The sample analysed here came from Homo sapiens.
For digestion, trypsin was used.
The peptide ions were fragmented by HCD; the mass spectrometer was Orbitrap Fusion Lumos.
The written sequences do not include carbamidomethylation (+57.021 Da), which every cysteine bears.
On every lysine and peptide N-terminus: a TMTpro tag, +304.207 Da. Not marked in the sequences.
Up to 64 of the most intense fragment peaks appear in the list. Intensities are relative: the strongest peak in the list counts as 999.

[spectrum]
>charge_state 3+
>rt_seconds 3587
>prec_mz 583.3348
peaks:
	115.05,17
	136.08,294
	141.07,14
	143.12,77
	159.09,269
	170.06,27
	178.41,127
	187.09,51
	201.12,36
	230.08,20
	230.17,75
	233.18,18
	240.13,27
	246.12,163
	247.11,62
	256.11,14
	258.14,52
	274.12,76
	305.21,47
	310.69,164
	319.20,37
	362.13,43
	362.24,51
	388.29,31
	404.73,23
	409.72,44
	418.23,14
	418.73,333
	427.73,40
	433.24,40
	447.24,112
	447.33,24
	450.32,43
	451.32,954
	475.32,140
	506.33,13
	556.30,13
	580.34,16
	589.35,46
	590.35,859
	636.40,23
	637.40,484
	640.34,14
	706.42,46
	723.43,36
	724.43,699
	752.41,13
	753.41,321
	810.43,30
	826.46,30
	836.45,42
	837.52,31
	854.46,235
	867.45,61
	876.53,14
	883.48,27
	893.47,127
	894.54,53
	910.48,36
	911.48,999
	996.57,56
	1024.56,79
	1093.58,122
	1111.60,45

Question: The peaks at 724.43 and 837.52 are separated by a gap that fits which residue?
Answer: The gap is 113.09, which matches leucine or isoleucine (L/I), residue mass 113.08.

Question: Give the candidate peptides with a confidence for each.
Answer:
1. GLDYTGISWK (almost certain)

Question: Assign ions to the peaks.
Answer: [(136.08, "imm Y"), (159.09, "imm W"), (201.12, "int(IS)"), (240.13, "int(GIS-H2O)"), (246.12, "int(SW-CO)"), (256.11, "int(SW-H2O)"), (258.14, "int(GIS)"), (274.12, "int(SW)"), (305.21, "tag ion"), (310.69, "y2-NH3++"), (319.20, "y2++"), (362.24, "b1"), (447.33, "a2"), (451.32, "y1"), (475.32, "b2"), (590.35, "b3"), (637.40, "y2"), (706.42, "y3-H2O"), (724.43, "y3"), (753.41, "b4"), (826.46, "a5"), (836.45, "b5-H2O"), (837.52, "y4"), (854.46, "b5"), (876.53, "y5-H2O"), (883.48, "a6"), (893.47, "b6-H2O"), (894.54, "y5"), (911.48, "b6"), (996.57, "a7"), (1024.56, "b7"), (1093.58, "b8-H2O"), (1111.60, "b8")]

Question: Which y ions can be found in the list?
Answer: y1, y2, y3, y4 and y5.

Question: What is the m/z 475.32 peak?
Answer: The ion b2 accounts for m/z 475.32: the first 2 residues (GL), charge 1+.

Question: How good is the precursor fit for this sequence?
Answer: Against the calculated m/z of 583.3340, the error is +1.4 ppm.